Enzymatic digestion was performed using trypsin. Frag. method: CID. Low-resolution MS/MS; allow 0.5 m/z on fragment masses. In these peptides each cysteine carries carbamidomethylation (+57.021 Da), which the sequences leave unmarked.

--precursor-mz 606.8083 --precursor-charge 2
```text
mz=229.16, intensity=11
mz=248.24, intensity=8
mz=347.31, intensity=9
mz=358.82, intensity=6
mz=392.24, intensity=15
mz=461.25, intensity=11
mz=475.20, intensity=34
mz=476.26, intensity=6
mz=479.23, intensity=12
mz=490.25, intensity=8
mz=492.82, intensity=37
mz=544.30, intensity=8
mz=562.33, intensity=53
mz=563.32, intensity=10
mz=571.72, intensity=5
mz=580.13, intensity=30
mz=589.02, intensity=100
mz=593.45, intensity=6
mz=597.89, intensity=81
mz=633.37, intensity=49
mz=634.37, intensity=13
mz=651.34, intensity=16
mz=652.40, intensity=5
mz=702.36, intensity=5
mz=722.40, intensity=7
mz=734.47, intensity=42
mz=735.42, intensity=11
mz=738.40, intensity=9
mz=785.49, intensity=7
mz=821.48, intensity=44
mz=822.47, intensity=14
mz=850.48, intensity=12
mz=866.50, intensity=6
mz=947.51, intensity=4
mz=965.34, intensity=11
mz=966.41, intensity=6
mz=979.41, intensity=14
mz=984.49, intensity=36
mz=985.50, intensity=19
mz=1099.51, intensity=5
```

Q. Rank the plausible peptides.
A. {"LDYSTASGAVTK": "confident, 99%"}

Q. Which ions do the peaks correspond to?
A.
229.16	b2
248.24	y2
347.31	y3
358.82	y8-H2O^2
392.24	b3
461.25	b4-H2O
475.20	y5
476.26	y5+i
479.23	b4
492.82	y10^2
544.30	y6-H2O
562.33	y6
563.32	y6+i
580.13	b5
597.89	parent-H2O^2
633.37	y7
634.37	y7+i
651.34	b6
652.40	b6+i
734.47	y8
735.42	y8+i
738.40	b7
821.48	y9
822.47	y9+i
866.50	b9
947.51	b10-H2O
965.34	b10
966.41	b10+i
984.49	y10
985.50	y10+i
1099.51	y11

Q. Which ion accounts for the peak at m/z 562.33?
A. m/z 562.33 is assigned as y6, that is, the last 6 residues (SGAVTK), charge 1+.